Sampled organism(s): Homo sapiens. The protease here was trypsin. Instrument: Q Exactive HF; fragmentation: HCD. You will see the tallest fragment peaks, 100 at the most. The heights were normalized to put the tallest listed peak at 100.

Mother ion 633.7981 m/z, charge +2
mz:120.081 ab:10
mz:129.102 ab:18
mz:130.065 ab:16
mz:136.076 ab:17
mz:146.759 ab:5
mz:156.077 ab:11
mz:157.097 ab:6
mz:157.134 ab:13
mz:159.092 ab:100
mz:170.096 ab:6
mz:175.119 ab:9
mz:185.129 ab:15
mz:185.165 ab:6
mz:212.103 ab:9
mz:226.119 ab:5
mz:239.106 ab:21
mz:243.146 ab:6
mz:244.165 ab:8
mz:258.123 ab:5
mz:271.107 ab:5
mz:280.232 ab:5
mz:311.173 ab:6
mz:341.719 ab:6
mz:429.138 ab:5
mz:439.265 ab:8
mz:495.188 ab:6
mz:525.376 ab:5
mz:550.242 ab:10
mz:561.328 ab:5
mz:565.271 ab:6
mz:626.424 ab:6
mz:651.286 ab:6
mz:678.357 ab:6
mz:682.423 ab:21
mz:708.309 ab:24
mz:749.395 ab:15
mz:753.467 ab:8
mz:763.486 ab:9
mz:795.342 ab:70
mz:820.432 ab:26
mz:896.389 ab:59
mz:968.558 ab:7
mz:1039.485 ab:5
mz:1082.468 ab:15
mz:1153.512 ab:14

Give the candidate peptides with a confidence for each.
#1 LAWTSGTNC[Carbamidomethyl]TR - confident

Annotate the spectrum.
a2 157.13; W immonium 159.09; y1 175.12; b2 185.13; internal-AW 258.12; y4 550.24; y5 651.29; y6 708.31; y7 795.34; y8 896.39; y9 1082.47; y10 1153.51

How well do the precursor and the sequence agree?
The calculated m/z is 633.7984, so the error is -0.5 ppm.

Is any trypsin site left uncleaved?
There are none.

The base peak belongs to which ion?
Identity of m/z 159.092: W immonium - the immonium ion of tryptophan.